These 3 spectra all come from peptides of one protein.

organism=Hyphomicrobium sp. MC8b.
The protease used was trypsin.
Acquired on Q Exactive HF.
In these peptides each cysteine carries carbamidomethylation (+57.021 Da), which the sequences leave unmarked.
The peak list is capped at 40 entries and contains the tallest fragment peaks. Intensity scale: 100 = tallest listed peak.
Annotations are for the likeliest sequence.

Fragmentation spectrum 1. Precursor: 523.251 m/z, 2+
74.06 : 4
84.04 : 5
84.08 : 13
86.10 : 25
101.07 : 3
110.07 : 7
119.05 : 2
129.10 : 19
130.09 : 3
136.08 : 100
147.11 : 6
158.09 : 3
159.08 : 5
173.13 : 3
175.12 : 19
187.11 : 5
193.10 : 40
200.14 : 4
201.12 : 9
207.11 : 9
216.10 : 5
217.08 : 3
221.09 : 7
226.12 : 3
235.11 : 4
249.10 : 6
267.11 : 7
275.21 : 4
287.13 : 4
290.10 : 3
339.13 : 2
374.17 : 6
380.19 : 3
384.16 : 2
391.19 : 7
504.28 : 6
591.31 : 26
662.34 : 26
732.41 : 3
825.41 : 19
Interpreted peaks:
175.12: y1 +R
391.19: y3 +SE
504.28: y4 +I
591.31: y5 +S
662.34: y6 +A
825.41: y7 +Y
221.09: b2 +GY
384.16: b3 +Y
158.09: y1-NH3
287.13: y2-NH3
374.17: y3-NH3
193.10: a2
159.08: int(AS)
173.13: int(SI-CO)
201.12: int(SI)
207.11: int(YA-CO)
217.08: int(SE)
235.11: int(YA)
84.04: imm(E-H2O)
86.10: imm(L/I)
136.08: imm(Y)
Candidates:
  GYYASISER (99%)

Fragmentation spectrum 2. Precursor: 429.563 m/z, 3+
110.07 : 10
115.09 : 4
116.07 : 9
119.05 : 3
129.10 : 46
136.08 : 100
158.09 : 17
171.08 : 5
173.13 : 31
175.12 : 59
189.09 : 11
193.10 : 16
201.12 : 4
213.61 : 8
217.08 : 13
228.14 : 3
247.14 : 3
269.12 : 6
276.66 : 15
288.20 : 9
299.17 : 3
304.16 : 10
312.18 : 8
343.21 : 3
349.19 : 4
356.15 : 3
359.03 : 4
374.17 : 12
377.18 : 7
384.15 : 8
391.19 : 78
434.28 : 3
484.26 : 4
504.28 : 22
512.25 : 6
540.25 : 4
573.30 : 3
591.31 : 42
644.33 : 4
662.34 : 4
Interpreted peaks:
175.12: y1 +R
304.16: y2 +E
391.19: y3 +S
504.28: y4 +I
591.31: y5 +S
662.34: y6 +A
158.09: y1-NH3
374.17: y3-NH3
573.30: y5-H2O
644.33: y6-H2O
173.13: int(SI-CO)
189.09: int(SE-CO)
201.12: int(SI)
217.08: int(SE)
349.19: int(KGY)
384.15: int(GYY)
512.25: int(KGYY)
136.08: imm(Y)
Candidates:
  LKGYYASISER (98%)

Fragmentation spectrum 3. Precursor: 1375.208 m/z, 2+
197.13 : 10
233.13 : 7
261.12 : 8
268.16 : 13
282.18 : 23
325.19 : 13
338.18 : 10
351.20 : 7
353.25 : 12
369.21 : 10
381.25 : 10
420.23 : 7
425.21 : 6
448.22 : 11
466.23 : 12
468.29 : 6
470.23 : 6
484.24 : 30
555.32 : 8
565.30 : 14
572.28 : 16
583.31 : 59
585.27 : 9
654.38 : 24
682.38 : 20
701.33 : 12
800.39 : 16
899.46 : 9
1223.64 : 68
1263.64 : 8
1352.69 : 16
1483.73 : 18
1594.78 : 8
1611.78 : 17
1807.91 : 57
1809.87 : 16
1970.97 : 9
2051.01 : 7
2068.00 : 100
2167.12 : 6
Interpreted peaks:
425.21: y3 +YSR
572.28: y4 +F
701.33: y5 +E
800.39: y6 +V
899.46: y7 +V
1223.64: y10 +PNL
1352.69: y11 +E
1483.73: y12 +M
1611.78: y13 +Q
1807.91: y15 +PV
1970.97: y16 +Y
2068.00: y17 +P
197.13: b2 +VP
268.16: b3 +A
381.25: b4 +L
468.29: b5 +S
583.31: b6 +D
682.38: b7 +V
2051.01: y17-NH3
565.30: b6-H2O
353.25: a4
654.38: a7
233.13: int(PY-CO)
261.12: int(PY)
282.18: int(PAL)
325.19: int(PVQ)
369.21: int(PALS)
484.24: int(PALSD)
585.27: int(PVQME)
Candidates:
  VPALSDVPYPVQMEPNLVVEFYSR (90%)

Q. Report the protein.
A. Small ribosomal subunit protein uS4 (rpsD, A0A1I7N388, Hyphomicrobium facile).

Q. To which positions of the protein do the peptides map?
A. LKGYYASISER (58-68), GYYASISER (60-68), VPALSDVPYPVQMEPNLVVEFYSR (182-205).

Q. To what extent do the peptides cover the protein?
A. Sequence coverage: 35/205 residues, 17%.